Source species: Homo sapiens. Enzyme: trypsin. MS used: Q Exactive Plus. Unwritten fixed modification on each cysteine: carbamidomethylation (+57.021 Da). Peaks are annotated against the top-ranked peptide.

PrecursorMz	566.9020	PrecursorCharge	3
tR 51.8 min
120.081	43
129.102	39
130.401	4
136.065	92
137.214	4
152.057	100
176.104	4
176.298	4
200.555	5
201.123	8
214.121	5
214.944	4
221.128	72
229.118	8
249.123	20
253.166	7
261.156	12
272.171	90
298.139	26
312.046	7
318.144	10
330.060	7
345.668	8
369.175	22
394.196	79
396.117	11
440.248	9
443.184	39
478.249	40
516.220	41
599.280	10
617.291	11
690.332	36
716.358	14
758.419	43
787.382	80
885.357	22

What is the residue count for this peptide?
Residues: 14.

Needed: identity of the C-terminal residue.
That is arginine (R).

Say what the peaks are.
{"y2 +PR": 272.171, "y7": 885.357, "y7(2+)": 443.184, "b2 +TF": 249.123, "y4-H3PO4": 478.249, "y6-H3PO4": 690.332, "y6-H3PO4(2+)": 345.668, "y7-H3PO4": 787.382, "y7-H3PO4(2+)": 394.196, "b3-H3PO4": 318.144, "b6-H3PO4": 617.291, "b7-H3PO4": 716.358, "a2": 221.128, "int LD-CO": 201.123, "int LD": 229.118, "int S[Phospho]LD": 396.117, "imm F": 120.081}

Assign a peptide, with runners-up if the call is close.
TFS[Phospho]LDAVPPDHS[Phospho]PR
Probability: 0.95

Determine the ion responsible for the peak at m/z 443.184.
Assignment for m/z 443.184: y7(2+), i.e. the last 7 residues (PPDHSPR), charge 2+.

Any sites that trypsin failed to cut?
It has none.

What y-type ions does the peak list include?
y2 and y7.

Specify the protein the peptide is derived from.
Rhotekin (RTKN, Q9BST9), residues 518 to 531.